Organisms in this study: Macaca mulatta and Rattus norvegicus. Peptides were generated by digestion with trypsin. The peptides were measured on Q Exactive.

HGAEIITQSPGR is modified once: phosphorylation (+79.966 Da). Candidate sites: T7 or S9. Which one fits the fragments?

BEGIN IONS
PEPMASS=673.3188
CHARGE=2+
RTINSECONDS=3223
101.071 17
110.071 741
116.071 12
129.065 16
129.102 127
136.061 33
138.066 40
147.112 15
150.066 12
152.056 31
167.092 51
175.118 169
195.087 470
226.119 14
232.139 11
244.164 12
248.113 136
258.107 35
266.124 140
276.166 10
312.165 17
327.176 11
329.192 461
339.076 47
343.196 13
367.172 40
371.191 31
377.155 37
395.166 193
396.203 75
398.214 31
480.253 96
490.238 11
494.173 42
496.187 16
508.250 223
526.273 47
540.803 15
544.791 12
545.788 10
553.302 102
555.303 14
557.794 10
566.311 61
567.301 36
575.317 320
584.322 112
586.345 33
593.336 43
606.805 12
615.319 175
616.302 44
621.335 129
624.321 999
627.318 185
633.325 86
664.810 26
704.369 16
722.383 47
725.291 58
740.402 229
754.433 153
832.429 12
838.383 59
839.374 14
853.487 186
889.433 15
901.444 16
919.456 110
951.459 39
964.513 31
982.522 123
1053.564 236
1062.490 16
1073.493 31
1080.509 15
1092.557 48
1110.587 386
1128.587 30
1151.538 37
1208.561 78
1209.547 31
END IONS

S9 bears the modification, and the peptide is HGAEIITQS(+79.97)PGR. Putting the modification on S9 matches y4 at 496.187 and b7 at 722.383; putting it on T7 does not.

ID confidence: 0.99
Annotation: immonium Q at 101.071 | immonium H at 110.071 | int(GA) at 129.065 | a2 at 167.092 | y1 at 175.118 | b2 at 195.087 | y2 at 232.139 | b3-H2O at 248.113 | int(GAE) at 258.107 | b3 at 266.124 | y3-NH3 at 312.165 | y3 at 329.192 | int(ITQ) at 343.196 | a4 at 367.172 | int(GAEI) at 371.191 | b4-H2O at 377.155 | b4 at 395.166 | y4-H3PO4 at 398.214 | a5 at 480.253 | b5-H2O at 490.238 | y4 at 496.187 | b5 at 508.250 | y5-H3PO4 at 526.273 | a6 at 593.336 | b6 at 621.335 | p-H3PO4 2+ at 624.321 | y6-H3PO4 at 627.318 | p-NH3 2+ at 664.810 | b7-H2O at 704.369 | b7 at 722.383 | y6 at 725.291 | y7-H3PO4 at 740.402 | b8-H2O at 832.429 | y7 at 838.383 | y8-H3PO4 at 853.487 | b9-H3PO4 at 919.456 | y8 at 951.459 | y9-H3PO4 at 982.522 | y10-H3PO4 at 1053.564 | y9-H2O at 1062.490 | y9 at 1080.509 | y11-H3PO4 at 1110.587 | y10 at 1151.538 | y11 at 1208.561